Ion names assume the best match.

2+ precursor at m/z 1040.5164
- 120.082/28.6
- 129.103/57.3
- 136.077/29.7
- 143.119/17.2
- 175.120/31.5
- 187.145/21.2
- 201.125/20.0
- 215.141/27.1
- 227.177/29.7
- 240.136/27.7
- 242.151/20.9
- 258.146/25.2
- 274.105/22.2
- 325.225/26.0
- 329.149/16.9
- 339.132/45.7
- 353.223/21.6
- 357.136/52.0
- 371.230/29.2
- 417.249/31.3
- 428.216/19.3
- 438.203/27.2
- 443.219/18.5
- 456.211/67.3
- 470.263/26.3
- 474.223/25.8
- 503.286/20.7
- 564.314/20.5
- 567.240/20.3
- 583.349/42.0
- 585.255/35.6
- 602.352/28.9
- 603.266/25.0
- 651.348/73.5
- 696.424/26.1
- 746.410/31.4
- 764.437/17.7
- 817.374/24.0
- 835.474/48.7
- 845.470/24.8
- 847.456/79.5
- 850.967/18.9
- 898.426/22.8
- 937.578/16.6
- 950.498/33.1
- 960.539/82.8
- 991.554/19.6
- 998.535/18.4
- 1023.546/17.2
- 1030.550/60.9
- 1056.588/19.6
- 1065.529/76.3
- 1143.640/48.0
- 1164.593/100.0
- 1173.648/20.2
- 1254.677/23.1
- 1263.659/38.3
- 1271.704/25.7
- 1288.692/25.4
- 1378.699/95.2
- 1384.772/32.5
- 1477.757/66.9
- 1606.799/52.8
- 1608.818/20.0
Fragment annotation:
417.249,y3
564.314,y4
651.348,y5
764.437,y6
835.474,y7
950.498,y8
1065.529,y9
1164.593,y10
1263.659,y11
1378.699,y12
1477.757,y13
1606.799,y14
274.105,b3
474.223,b5
603.266,b6
817.374,b8
746.410,y6-H2O
357.136,b4-H2O
456.211,b5-H2O
585.255,b6-H2O
898.426,b9-H2O
201.125,int(TV)
443.219,int(VEVD)
120.082,immonium F
Interpretation: DGTTVEVDVVDDALSFRIE, 0.99
Theoretical neutral mass: 2079.0008 Da
Error: +8.4 ppm
Share of listed intensity explained: 46%
Cleavages seen: 13 of 18
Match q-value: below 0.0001
Species: Nitratidesulfovibrio vulgaris
Order not shown by the fragments: D1-T3, T4-V5, R17-E19
Probable second peptide in the scan: LLINELLQLGQGSVVELNK (2+), giving b2 227.177, y4 503.286, b5 583.349, y5 602.352, b8 937.578, y11 1143.640, y12 1271.704

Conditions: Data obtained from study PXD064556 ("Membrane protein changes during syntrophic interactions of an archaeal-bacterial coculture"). The study covers Nitratidesulfovibrio vulgaris str. Hildenborough and Methanococcus maripaludis S2. Proteolysis: trypsin. The instrument in this experiment was Orbitrap Exploris 480; ions were fragmented by HCD.